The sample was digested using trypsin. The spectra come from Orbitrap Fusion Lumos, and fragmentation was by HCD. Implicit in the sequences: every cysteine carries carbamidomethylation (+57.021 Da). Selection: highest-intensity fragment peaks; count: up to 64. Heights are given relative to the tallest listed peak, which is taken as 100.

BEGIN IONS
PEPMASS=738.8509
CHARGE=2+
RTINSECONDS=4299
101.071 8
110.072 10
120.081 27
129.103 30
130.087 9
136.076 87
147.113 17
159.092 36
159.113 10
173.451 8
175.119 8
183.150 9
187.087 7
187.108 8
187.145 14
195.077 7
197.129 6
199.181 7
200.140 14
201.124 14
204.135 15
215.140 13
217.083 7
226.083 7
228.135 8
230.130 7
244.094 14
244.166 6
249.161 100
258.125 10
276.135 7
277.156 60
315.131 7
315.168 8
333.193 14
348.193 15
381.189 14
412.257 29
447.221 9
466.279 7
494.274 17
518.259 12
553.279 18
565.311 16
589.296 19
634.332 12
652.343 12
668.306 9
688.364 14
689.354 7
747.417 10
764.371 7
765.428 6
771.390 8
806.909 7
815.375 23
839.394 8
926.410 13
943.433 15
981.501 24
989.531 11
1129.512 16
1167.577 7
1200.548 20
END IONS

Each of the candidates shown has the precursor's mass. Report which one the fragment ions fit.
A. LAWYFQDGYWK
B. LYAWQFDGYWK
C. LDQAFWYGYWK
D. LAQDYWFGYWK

B, which is LYAWQFDGYWK. Matching the b and y ions to the spectrum gives 5 for A, 10 for B, 3 for C and 3 for D.

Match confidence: 99%
Marked peaks:
a2 249.161
immonium Y 136.076
b2 277.156
immonium W 159.092
y1-H2O 129.103
immonium F 120.081
y6 815.375
y9 1200.548
y4 553.279
y1 147.113
y8 1129.512
b3 348.193
y7 943.433
y2 333.193
y7-NH3 926.410
internal AW 258.125
y1-NH3 130.087
y5 668.306
immonium Q 101.071
internal AW-CO 230.130
internal QF 276.135